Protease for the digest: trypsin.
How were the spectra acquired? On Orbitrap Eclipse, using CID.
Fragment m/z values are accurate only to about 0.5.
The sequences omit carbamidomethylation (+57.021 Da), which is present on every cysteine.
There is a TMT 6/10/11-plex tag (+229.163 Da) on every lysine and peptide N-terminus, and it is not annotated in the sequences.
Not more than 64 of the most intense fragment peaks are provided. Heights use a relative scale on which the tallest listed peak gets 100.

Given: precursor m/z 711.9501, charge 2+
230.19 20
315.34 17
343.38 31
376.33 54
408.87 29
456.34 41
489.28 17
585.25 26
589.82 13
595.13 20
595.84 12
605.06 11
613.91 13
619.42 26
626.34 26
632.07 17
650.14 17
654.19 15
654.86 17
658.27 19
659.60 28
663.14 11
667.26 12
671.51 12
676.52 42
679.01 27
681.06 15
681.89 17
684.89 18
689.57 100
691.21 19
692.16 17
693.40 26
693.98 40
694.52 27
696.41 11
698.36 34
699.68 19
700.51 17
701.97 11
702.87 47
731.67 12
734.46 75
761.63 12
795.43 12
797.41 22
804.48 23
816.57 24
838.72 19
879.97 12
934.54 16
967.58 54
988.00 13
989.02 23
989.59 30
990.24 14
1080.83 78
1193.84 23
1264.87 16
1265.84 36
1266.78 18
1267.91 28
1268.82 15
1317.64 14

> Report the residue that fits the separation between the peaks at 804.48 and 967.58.
gap=163.10; residue=tyrosine (Y); residue mass=163.06

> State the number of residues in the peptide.
Length: 8 residues.

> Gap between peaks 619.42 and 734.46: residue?
The gap amounts to 115.04; the matching residue is aspartate (D) at residue mass 115.03.

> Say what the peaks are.
m/z 689.57: y4+
m/z 1080.83: y7+
m/z 734.46: b4+
m/z 967.58: y6+
m/z 376.33: y1+
m/z 702.87: prec-H2O++
m/z 456.34: b2+
m/z 343.38: b1+
m/z 619.42: b3+
m/z 804.48: y5+
m/z 489.28: y2+
m/z 315.34: a1+
m/z 934.54: b6+
m/z 671.51: y4-H2O+

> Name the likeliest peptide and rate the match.
ILYDSLLK - secure

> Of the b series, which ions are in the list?
b1, b2, b3, b4 and b6.

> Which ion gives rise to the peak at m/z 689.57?
m/z 689.57 is y4+: the last 4 residues (SLLK), charge 1+.

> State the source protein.
Centrosomal protein of 55 kDa (Cep55, Q8BT07), residues 333 to 340.

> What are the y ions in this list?
y1, y2, y4, y5, y6 and y7.